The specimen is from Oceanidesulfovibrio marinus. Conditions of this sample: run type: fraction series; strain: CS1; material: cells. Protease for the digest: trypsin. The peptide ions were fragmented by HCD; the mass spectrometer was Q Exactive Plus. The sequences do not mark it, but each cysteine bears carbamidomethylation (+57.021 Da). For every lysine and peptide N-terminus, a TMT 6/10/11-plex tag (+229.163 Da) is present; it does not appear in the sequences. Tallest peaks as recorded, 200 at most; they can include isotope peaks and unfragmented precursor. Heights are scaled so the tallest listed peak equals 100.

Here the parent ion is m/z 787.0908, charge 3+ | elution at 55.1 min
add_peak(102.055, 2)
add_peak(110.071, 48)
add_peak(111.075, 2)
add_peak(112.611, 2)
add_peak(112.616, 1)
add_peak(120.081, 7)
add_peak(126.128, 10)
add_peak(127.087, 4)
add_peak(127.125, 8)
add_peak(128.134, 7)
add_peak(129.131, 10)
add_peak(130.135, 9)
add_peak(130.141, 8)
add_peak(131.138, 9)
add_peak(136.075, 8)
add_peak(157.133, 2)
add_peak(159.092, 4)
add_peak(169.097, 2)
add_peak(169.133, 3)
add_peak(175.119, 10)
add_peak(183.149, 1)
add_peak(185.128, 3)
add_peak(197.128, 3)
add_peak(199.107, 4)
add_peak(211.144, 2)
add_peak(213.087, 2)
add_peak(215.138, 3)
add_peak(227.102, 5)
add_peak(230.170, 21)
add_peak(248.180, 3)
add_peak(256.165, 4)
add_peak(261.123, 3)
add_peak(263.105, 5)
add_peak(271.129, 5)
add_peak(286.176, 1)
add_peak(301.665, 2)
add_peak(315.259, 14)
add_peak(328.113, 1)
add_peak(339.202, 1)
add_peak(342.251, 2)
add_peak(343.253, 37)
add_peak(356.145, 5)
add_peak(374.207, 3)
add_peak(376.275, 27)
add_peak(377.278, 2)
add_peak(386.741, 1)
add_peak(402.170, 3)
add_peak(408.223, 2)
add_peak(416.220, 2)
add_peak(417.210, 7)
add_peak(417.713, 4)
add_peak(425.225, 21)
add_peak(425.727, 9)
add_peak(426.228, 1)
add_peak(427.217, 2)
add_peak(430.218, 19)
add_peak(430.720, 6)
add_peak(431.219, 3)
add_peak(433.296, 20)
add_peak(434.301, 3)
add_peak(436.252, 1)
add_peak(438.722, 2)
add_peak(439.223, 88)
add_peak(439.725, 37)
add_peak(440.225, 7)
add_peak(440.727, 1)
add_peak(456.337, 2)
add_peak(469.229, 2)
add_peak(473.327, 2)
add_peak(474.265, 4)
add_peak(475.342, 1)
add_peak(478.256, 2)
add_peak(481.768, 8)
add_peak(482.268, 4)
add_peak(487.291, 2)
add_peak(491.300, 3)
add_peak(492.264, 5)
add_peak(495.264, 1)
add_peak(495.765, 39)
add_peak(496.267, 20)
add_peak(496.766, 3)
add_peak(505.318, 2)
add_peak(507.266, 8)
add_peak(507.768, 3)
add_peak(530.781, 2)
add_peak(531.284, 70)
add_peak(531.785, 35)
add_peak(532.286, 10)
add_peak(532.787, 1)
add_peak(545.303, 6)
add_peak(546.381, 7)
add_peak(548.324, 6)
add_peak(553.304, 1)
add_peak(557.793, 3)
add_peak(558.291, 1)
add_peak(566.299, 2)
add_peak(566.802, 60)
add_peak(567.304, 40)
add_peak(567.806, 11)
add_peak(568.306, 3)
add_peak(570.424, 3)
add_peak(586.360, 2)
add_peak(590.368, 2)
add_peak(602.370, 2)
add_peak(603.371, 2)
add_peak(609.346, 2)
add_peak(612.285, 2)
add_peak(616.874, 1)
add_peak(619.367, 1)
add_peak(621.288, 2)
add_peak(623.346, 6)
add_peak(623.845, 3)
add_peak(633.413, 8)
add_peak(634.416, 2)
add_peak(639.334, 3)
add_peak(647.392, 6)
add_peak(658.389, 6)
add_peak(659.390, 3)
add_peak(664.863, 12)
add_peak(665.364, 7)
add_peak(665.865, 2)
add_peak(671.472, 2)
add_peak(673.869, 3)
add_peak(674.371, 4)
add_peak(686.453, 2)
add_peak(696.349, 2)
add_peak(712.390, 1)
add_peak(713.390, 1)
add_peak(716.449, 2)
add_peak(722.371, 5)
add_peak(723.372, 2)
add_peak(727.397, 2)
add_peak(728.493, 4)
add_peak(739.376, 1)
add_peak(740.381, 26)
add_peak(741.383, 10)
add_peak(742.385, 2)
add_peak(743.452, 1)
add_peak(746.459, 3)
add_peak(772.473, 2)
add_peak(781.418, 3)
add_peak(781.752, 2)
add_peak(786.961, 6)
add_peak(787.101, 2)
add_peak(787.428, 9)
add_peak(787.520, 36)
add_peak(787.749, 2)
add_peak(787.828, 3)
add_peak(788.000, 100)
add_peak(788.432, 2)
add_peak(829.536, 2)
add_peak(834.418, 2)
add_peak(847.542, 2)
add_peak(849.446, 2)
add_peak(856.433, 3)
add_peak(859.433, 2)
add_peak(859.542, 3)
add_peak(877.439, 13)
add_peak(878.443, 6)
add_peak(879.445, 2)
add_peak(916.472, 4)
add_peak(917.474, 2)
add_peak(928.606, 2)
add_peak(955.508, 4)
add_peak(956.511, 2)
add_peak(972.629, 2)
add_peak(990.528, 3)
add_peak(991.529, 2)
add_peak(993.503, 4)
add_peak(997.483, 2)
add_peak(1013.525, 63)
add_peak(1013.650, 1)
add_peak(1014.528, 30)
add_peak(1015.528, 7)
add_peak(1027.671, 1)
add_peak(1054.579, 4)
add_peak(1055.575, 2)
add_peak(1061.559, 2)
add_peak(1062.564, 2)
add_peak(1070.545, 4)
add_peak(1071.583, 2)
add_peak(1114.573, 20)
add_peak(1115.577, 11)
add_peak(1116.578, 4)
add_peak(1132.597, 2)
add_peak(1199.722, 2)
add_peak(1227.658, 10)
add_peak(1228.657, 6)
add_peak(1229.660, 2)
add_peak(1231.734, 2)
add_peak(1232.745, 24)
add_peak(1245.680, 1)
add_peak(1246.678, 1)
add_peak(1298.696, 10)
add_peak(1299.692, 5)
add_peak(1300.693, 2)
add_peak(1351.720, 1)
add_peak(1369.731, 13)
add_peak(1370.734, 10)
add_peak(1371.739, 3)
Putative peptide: FDFTHIAALTPEEIAAVER (firm, 99%)
Mods: only the fixed ones; Chemical formula: C105[13C]4H168N25[15N]O32; Precursor error: +3.5 ppm; Share of listed intensity explained: 65%; Backbone bonds with an ion: 14 of 18; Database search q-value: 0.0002; Precursor neutral mass: 2358.251 Da
Labelled peaks:
m/z 175.119: y1
m/z 474.265: y4
m/z 545.303: y5
m/z 658.389: y6
m/z 916.472: y8
m/z 1013.525: y9
m/z 507.266: y9++
m/z 1114.573: y10
m/z 557.793: y10++
m/z 1227.658: y11
m/z 1298.696: y12
m/z 1369.731: y13
m/z 492.264: b2
m/z 639.334: b3
m/z 740.381: b4
m/z 877.439: b5
m/z 439.223: b5++
m/z 990.528: b6
m/z 495.765: b6++
m/z 1061.559: b7
m/z 531.284: b7++
m/z 1132.597: b8
m/z 566.802: b8++
m/z 1245.680: b9
m/z 623.346: b9++
m/z 673.869: b10++
m/z 1351.720: y13-H2O
m/z 722.371: b4-H2O
m/z 859.433: b5-H2O
m/z 430.218: b5-H2O++
m/z 664.863: b10-H2O++
m/z 713.390: b11-H2O++
m/z 712.390: a4
m/z 849.446: a5
m/z 781.418: p-NH3+++
m/z 157.133: int IA-CO
m/z 185.128: int IA
m/z 197.128: int LT-H2O
m/z 199.107: int TP
m/z 215.138: int LT
m/z 227.102: int PE
m/z 256.165: int IAA
m/z 286.176: int ALT
m/z 356.145: int PEE
m/z 469.229: int PEEI
m/z 102.055: imm E
m/z 110.071: imm H
m/z 120.081: imm F
m/z 230.170: tag ion
m/z 126.128: reporter
m/z 127.125: reporter
m/z 128.134: reporter
m/z 129.131: reporter
m/z 130.135: reporter
m/z 130.141: reporter
m/z 131.138: reporter
m/z 111.075: imm H isotope
m/z 430.720: b5-H2O++ isotope
m/z 431.219: b5-H2O++ 2nd isotope
m/z 439.725: b5++ isotope
m/z 440.225: b5++ 2nd isotope
m/z 440.727: b5++ 3rd isotope
m/z 496.267: b6++ isotope
m/z 496.766: b6++ 2nd isotope
m/z 507.768: y9++ isotope
m/z 531.785: b7++ isotope
m/z 532.286: b7++ 2nd isotope
m/z 532.787: b7++ 3rd isotope
m/z 558.291: y10++ isotope
m/z 567.304: b8++ isotope
m/z 567.806: b8++ 2nd isotope
m/z 568.306: b8++ 3rd isotope
m/z 623.845: b9++ isotope
m/z 659.390: y6 isotope
m/z 665.364: b10-H2O++ isotope
m/z 665.865: b10-H2O++ 2nd isotope
m/z 674.371: b10++ isotope
m/z 723.372: b4-H2O isotope
m/z 741.383: b4 isotope
m/z 742.385: b4 2nd isotope
m/z 781.752: p-NH3+++ isotope
m/z 878.443: b5 isotope
m/z 879.445: b5 2nd isotope
m/z 917.474: y8 isotope
m/z 991.529: b6 isotope
m/z 1014.528: y9 isotope
m/z 1015.528: y9 2nd isotope
m/z 1062.564: b7 isotope
m/z 1115.577: y10 isotope
m/z 1116.578: y10 2nd isotope
m/z 1228.657: y11 isotope
m/z 1229.660: y11 2nd isotope
m/z 1246.678: b9 isotope
m/z 1299.692: y12 isotope
m/z 1300.693: y12 2nd isotope
m/z 1370.734: y13 isotope
m/z 1371.739: y13 2nd isotope